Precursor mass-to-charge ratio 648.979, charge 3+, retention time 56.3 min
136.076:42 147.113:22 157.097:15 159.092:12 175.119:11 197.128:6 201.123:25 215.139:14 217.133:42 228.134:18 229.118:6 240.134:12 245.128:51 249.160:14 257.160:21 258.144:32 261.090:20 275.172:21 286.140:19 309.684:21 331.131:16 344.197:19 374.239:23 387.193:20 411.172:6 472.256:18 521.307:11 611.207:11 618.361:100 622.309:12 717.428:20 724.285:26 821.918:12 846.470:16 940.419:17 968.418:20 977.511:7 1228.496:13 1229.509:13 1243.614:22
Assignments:
mz,ion
147.113,y1 +K
275.172,y2 +Q
374.239,y3 +V
521.307,y4 +F
618.361,y5 +P
309.684,y5^2
717.428,y6 +V
846.470,y7 +E
977.511,y8 +M
611.207,b6
968.418,b9 +IPF
1228.496,b11 +ME
257.160,y2-H2O
258.144,y2-NH3
940.419,a9
157.097,int GV
197.128,int VP
201.123,int EV-CO
217.133,int PF-CO
228.134,int VQ
229.118,int EV
245.128,int PF
261.090,int ME
344.197,int VPF
472.256,int PFVQ
1229.509,b11 M+1
Possible peptides:
* GDMGVEIPFMEVPFVQK, carrying a sodium ion in place of a proton (+21.982 Da) at an undetermined site, probability 0.90

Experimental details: The digest was prepared with trypsin. The mass spectrometer used was Q Exactive, with HCD as the fragmentation method.